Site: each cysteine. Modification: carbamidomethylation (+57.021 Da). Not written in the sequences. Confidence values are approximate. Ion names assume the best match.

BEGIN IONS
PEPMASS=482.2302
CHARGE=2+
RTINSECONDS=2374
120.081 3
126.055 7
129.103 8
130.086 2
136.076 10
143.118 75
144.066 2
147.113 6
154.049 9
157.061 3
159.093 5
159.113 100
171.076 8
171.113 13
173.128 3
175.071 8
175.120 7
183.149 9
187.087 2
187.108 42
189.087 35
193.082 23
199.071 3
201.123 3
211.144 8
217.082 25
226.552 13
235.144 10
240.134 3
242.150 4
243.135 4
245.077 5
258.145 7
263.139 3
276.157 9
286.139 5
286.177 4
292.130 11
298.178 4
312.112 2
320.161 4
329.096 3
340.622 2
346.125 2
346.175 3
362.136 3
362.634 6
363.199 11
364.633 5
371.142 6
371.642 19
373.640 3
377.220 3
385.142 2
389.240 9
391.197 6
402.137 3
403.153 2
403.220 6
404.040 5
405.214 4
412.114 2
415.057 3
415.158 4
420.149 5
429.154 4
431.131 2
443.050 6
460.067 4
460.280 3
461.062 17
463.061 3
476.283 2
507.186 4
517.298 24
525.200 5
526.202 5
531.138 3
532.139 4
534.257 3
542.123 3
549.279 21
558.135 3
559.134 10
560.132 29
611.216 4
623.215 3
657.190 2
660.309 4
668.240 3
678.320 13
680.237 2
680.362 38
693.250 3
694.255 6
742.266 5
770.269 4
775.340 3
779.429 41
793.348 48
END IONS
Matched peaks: 143.118 (a2), 159.093 (immonium W), 171.113 (b2), 175.120 (y1), 258.145 (a3), 286.139 (b3), 346.175 (y3-NH3), 363.199 (y3), 549.279 (y4), 660.309 (y5-H2O), 678.320 (y5), 775.340 (y6-H2O), 793.348 (y6)
Peptide call: GIDEWSTR [0.98]
Modifications: none | Chemical formula: C41H62N12O15 | Source protein: ABC transporter substrate-binding protein (CBS1_09695, A0ABX5QTY2)

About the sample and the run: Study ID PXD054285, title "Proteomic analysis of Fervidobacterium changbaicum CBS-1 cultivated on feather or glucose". The biological source of the sample is Fervidobacterium changbaicum. Conditions of this sample: strain: CBS-1; genome: CP026721. Proteolysis was carried out with trypsin. Data were collected on Orbitrap Exploris 480.